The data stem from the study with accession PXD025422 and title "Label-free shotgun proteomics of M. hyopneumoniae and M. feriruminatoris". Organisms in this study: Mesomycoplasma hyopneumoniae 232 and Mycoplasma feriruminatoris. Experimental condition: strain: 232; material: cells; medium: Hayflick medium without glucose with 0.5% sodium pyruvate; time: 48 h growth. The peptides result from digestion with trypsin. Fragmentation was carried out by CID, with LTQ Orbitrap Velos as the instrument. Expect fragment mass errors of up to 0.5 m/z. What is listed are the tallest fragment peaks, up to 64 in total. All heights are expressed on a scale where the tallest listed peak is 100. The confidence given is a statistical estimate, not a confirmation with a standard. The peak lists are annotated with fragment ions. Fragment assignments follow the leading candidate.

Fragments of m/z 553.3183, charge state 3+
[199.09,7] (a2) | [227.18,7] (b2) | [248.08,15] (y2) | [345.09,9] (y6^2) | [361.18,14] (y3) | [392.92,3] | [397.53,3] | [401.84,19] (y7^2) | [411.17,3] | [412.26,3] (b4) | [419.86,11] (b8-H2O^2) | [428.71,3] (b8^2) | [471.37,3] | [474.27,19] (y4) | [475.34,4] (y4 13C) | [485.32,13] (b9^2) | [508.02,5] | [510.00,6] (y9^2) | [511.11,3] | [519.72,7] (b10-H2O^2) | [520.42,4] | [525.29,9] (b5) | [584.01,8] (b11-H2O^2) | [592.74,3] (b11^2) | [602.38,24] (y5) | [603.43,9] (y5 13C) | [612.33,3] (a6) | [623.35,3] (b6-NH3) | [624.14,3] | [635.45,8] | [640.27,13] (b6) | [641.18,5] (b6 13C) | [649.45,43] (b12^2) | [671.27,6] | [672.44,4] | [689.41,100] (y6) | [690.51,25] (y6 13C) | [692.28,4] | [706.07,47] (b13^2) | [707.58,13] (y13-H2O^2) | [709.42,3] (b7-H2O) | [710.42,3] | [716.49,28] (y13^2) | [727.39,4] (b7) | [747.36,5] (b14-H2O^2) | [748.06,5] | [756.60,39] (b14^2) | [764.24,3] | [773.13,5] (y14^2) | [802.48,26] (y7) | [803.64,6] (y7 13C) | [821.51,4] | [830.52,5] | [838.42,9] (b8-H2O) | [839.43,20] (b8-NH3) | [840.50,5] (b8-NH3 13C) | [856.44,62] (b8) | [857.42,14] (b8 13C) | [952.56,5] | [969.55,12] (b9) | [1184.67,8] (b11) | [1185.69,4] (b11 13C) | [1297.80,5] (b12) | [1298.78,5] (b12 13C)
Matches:
1. LLANLDSEISQIITK: 0.99
PTMs: none | Mass error: +2.0 ppm | Bonds covered: 13 of 14 | Source protein: Dihydrolipoyl dehydrogenase (pdhD, Q600F1) | Residues: 364-378 | Precursor neutral mass: 1656.933 Da | Residues whose order the peaks leave open: A3-N4